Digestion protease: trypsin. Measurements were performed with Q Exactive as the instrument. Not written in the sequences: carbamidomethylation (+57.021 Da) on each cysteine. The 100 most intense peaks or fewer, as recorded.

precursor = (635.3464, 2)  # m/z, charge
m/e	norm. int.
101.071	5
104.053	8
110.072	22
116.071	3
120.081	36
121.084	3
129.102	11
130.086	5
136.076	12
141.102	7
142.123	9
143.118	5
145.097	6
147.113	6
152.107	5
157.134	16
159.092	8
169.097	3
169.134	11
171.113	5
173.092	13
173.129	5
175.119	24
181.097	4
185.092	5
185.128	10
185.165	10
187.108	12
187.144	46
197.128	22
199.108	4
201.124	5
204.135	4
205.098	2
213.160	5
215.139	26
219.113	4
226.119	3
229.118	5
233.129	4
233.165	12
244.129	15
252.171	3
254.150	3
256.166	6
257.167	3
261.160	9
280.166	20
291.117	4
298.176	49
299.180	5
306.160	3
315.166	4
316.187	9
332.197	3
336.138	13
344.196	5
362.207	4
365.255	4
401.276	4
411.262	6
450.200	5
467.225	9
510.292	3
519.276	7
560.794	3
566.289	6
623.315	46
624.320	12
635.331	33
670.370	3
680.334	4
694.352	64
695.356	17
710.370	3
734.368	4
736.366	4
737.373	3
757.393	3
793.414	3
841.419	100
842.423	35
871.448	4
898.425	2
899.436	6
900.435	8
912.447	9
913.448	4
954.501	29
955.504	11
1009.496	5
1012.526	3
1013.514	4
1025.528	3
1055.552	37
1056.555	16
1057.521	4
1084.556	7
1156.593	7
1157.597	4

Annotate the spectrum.
- immonium F, 120.081
- immonium F M+1, 121.084
- immonium Y, 136.076
- y1, 175.119
- a2, 187.144
- b2-H2O, 197.128
- b2, 215.139
- internal FA, 219.113
- internal LF-CO, 233.165
- internal LF, 261.160
- b3-H2O, 298.176
- b3-H2O M+1, 299.180
- b3, 316.187
- internal LFA, 332.197
- internal TLF-H2O, 344.196
- internal TLF, 362.207
- b4-H2O, 411.262
- y3-NH3, 450.200
- y3, 467.225
- y9-H2O++, 519.276
- y4, 566.289
- y5, 623.315
- y5 M+1, 624.320
- y6, 694.352
- y6 M+1, 695.356
- y7, 841.419
- y7 M+1, 842.423
- y8, 954.501
- y8 M+1, 955.504
- y9, 1055.552
- y9 M+1, 1056.555
- y10, 1156.593
- y10 M+1, 1157.597

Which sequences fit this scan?
LTTLFAGVYER [confident]

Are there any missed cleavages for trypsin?
No, none.

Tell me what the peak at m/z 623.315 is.
It is y5 at m/z 623.315: the last 5 residues (GVYER), charge 1+.

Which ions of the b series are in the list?
b2 and b3.

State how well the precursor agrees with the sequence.
Error in ppm: +1.4 (calculated m/z 635.3455).